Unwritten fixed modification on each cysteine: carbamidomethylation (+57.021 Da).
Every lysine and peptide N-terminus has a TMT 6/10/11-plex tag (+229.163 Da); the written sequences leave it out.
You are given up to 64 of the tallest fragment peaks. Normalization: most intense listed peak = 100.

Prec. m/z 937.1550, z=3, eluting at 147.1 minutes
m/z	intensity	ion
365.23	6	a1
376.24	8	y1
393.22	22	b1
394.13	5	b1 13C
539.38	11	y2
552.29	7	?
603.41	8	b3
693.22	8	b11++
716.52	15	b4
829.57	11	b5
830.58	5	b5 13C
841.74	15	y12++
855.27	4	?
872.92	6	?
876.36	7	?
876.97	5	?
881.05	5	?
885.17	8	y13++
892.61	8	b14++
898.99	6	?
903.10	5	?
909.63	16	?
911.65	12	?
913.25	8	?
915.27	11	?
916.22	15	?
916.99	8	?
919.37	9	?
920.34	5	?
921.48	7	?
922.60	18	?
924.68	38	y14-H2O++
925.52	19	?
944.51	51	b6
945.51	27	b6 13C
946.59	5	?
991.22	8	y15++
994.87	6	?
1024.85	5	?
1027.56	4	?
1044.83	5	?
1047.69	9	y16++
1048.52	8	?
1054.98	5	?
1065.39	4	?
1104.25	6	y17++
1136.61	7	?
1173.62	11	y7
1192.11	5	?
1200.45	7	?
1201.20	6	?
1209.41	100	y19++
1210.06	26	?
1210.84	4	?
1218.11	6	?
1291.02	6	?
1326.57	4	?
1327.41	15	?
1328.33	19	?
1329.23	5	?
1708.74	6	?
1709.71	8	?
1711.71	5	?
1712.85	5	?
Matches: {"YPLIIDPSGQATEFIMNEYK + a sodium ion in place of a proton (+21.982 Da) (site open)": "90%"}
Organism: Homo sapiens

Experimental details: In terms of species, the sample is from Homo sapiens. Conditions of this sample: fraction: 18. Digestion of the proteins employed trypsin. Instrument and fragmentation method: Orbitrap Fusion Lumos, CID. Expect fragment mass errors of up to 0.5 m/z.